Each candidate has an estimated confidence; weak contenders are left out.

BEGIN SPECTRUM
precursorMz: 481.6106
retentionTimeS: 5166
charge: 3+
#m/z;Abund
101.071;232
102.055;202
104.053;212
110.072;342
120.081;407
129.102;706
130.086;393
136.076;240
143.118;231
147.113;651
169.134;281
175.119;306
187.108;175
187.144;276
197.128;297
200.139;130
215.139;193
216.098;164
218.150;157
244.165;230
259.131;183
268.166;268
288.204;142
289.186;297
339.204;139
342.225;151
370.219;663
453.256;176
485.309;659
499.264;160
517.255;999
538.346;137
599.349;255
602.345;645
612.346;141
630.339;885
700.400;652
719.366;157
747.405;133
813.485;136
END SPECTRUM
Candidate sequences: {"RNVM(ox)ILTNPVAAK": 0.99}
Modifications: oxidation on M4; Elemental formula: C62H111N19O18S; Calculated monoisotopic mass: 1441.8075 Da; Error: +1.7 ppm; From protein: Testin (TES, Q9UGI8); Observed mass: 1441.810 Da; Order taken from the database: R1-V3, P9-V10
Labelled peaks: imm M = 104.053; y1-H2O = 129.102; y1-NH3 = 130.086; y1 = 147.113; int. PV-CO = 169.134; int. LT-CO = 187.144; int. PV = 197.128; y2-H2O = 200.139; int. LT = 215.139; int. TN = 216.098; y2 = 218.150; b4²⁺ = 259.131; int. PVA = 268.166; y3 = 289.186; int. PVAA = 339.204; a3 = 342.225; b3 = 370.219; b4-CH4SO = 453.256; y5 = 485.309; b4 = 517.255; y6 = 599.349; a5 = 602.345; b5 = 630.339; y7 = 700.400; y8 = 813.485

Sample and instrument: Sample origin: Homo sapiens. Experimental condition: material: cell line; strain: OVKATE. Digestion protease: trypsin. The spectra were recorded with HCD fragmentation.